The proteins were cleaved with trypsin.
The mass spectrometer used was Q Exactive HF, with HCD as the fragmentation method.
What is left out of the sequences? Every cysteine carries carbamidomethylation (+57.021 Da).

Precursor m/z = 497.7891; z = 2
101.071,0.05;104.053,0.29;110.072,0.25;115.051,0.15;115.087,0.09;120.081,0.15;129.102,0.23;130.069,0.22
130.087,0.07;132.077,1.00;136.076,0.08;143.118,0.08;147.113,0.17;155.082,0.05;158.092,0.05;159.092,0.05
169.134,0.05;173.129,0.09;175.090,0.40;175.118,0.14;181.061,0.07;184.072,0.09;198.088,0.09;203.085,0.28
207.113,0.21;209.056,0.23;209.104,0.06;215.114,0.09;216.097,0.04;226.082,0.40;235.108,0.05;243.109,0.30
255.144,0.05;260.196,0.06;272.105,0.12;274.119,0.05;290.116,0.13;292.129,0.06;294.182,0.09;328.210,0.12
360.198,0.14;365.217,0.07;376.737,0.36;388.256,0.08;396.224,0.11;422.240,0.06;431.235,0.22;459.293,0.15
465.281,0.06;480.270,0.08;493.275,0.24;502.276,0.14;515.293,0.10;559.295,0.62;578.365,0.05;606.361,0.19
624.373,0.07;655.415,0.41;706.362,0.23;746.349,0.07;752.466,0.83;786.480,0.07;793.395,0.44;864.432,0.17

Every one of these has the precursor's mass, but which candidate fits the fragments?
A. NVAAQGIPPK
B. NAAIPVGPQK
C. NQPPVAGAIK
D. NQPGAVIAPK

The answer is C.

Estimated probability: 99%
Fragment annotation: 101.071 Imm-Q, 129.102 y1-H2O, 130.087 y1-NH3, 147.113 y1, 215.114 a2, 226.082 b2-NH3, 243.109 b2, 260.196 y2, 294.182 PPV internal, 328.210 y7^2, 365.217 PPVA internal, 376.737 y8^2, 388.256 y4, 396.224 PVAGA internal, 422.240 QPPV internal, 459.293 y5, 493.275 PPVAGA internal, 655.415 y7, 752.466 y8
Looks chimeric with: MASFGAAGAGR (2+, m/z 498.24): 175.118 y1, 203.085 b2, 290.116 b3, 360.198 y4, 431.235 y5, 502.276 y6, 559.295 y7, 706.362 y8, 793.395 y9, 864.432 y10